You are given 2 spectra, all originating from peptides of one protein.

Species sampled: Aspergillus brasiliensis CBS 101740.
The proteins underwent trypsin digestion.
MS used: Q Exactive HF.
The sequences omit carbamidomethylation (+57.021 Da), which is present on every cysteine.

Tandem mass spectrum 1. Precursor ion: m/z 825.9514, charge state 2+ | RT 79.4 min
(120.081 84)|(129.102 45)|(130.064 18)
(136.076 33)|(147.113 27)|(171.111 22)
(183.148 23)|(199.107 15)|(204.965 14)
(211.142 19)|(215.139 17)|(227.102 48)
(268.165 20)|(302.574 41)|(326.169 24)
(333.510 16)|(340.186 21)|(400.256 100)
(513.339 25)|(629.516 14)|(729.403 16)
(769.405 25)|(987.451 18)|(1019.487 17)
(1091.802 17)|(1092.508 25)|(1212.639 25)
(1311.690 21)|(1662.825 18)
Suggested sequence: LPEVEDLNLDIPGVK (0.99)
Peak identities: y4 (400.26), y1-H2O (129.10), y1 (147.11), y5 (513.34), y14^2 (769.41), y11 (1212.64), PEV internal (326.17), a2 (183.15), y12 (1311.69), b3 (340.19), IPG internal (268.17), b2 (211.14)

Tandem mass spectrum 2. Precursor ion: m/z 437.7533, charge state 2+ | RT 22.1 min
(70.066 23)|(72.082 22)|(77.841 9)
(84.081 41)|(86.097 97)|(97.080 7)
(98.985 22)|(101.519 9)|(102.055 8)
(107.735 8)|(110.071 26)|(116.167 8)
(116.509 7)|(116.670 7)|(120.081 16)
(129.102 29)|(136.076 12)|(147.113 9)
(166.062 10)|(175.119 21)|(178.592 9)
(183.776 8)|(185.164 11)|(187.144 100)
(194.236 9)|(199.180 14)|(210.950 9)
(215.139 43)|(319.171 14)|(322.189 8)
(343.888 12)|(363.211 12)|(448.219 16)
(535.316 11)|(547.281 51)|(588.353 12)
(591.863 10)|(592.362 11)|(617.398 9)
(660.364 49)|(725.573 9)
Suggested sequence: TLIVESGR (0.99)
Peak identities: a2 (187.14), immonium L/I (86.10), y5 (547.28), y6 (660.36), b2 (215.14), immonium V (72.08), y1 (175.12), y4 (448.22), y3 (319.17), immonium E (102.06)

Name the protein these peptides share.
Glutathione reductase (ASPBRDRAFT_33102, A0A1L9U9Z1).

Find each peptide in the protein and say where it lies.
TLIVESGR (123-130), LPEVEDLNLDIPGVK (368-382).

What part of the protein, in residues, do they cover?
The peptides include 23 of the 560 residues of the protein (4%).